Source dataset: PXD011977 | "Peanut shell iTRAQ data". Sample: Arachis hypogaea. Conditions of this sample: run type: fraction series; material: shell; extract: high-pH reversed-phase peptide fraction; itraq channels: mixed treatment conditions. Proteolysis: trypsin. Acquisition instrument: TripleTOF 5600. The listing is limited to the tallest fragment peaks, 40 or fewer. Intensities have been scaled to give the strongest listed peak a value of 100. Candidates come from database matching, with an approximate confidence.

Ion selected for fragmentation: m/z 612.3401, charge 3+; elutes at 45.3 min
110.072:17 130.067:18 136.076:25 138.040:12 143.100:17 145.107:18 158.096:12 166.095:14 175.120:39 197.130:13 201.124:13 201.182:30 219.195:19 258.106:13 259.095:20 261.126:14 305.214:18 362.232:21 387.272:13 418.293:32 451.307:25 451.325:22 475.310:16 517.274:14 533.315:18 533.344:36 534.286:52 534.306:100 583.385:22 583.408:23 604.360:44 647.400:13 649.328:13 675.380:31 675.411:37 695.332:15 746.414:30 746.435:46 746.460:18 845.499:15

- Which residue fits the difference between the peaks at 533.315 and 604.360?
  Gap 71.045: alanine (A), residue mass 71.037.

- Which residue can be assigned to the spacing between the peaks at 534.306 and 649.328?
  The residue matching the gap of 115.022 is aspartate (D), residue mass 115.027.

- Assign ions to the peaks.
  175.120 is y1; 534.306 is y4; 649.328 is y5; 418.293 is b1; 533.315 is b2; 604.360 is b3; 675.411 is b4; 746.435 is b5; 845.499 is b6; 517.274 is y4-NH3; 647.400 is a4; 258.106 is internal DAA; 136.076 is immonium Y; 305.214 is intact tag

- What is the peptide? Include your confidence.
  [iTRAQ8plex]-IDAAAVEVLDPYVR
Match probability: 0.99

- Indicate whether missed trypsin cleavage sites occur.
  None were missed.

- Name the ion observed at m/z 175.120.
  The peak at m/z 175.120 is y1: the last residue (R), charge 1+.

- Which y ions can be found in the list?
  y1, y4 and y5.